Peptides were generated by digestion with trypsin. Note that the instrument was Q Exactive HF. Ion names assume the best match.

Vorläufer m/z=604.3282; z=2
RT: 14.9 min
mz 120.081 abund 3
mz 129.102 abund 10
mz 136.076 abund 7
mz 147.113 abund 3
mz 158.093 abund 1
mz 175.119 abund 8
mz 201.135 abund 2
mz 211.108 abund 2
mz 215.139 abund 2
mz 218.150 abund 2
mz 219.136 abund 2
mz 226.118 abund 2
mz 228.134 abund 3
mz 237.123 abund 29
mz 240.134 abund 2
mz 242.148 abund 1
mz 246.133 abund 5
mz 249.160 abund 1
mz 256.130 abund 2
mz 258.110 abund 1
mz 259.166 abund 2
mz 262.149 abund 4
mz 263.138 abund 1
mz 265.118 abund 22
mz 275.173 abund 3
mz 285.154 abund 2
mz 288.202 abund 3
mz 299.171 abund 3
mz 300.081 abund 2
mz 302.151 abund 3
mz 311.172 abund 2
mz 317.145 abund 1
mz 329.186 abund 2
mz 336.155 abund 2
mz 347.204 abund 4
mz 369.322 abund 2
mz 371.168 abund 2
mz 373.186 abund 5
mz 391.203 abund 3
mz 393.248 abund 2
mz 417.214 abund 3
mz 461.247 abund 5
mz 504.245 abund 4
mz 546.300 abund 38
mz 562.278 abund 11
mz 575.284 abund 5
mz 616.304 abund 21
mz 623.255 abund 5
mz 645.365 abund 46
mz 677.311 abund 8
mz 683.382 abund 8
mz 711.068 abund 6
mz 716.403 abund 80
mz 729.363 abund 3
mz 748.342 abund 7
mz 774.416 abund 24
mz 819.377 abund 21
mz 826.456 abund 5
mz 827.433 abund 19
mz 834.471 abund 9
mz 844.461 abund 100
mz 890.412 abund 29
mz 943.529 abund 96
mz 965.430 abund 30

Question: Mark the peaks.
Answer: 175.12 = y1 +R | 262.15 = y2 +S | 546.30 = y5 +GQV | 645.37 = y6 +V | 716.40 = y7 +A | 844.46 = y8 +Q | 943.53 = y9 +V | 265.12 = b2 +TY | 158.09 = y1-17 | 826.46 = y8-18 | 827.43 = y8-17 | 237.12 = a2 | 228.13 = int(VQ) | 263.14 = int(YV) | 285.15 = int(VGQ) | 299.17 = int(VQA) | 136.08 = imm. Y

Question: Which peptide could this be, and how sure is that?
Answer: TYVQAVGQVSR
Estimated probability: 90%

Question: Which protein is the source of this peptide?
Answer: TATA-binding protein interacting (TIP20) domain-containing protein (CHLRE_03g177053v5, A0A2K3DXH4), residues 254 to 264.